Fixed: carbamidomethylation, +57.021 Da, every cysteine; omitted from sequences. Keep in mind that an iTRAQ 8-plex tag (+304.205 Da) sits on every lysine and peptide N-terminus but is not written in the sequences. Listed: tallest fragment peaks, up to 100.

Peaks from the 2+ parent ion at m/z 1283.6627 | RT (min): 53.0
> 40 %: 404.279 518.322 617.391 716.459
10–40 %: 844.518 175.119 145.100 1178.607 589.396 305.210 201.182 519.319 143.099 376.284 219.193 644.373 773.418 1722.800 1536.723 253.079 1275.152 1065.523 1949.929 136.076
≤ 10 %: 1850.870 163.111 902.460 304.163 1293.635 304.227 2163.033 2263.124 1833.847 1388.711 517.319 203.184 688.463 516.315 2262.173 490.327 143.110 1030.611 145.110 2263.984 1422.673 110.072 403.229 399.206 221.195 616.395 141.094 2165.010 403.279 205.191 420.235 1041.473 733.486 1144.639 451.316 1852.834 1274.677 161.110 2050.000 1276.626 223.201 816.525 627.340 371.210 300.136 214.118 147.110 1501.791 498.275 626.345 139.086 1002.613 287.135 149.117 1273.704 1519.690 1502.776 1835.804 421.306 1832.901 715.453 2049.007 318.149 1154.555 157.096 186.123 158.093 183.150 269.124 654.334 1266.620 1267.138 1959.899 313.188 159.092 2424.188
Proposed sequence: VNVVQWNEDLYEEQLVER, 99%
Modified residues: only the fixed ones
Chemical formula: C107[13C]7H176N29[15N]O37
Calculated mass: 2565.3018 Da
Share of listed intensity explained: 67%
Bonds covered: 17 of 17
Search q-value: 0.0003
Protein match: Zinc-type alcohol dehydrogenase-like protein (C7M84_002692, A0A3R7MBY8)
Protein's organism: Penaeus vannamei
Measured neutral mass: 2565.311 Da
Fragment assignments: 136.08: imm(Y) | 158.09: y1-NH3 | 159.09: imm(W) | 175.12: y1 | 186.12: int(NV-CO) | 214.12: int(NV) | 287.14: y2-NH3 | 304.16: y2 | 313.19: int(NVV) | 376.28: a1 | 403.23: y3 | 404.28: b1 | 490.33: a2 | 516.32: y4 | 518.32: b2 | 589.40: a3 | 617.39: b3 | 627.34: y5-NH3 | 644.37: y5 | 688.46: a4 | 716.46: b4 | 773.42: y6 | 816.53: a5 | 844.52: b5 | 902.46: y7 | 1030.61: b6 | 1065.52: y8 | 1144.64: b7 | 1178.61: y9 | 1273.70: b8 | 1274.68: prec-H2O^2 | 1275.15: prec-NH3^2 | 1276.63: y10-NH3 | 1293.64: y10 | 1388.71: b9 | 1422.67: y11 | 1501.79: b10 | 1519.69: y12-NH3 | 1536.72: y12 | 1722.80: y13 | 1833.85: y14-NH3 | 1850.87: y14 | 1949.93: y15 | 2049.01: y16 | 2050.00: y16+i | 2163.03: y17 | 2263.12: b16

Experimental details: This sample is of Penaeus vannamei origin. The enzyme used for digestion was trypsin. Instrument = Q Exactive HF.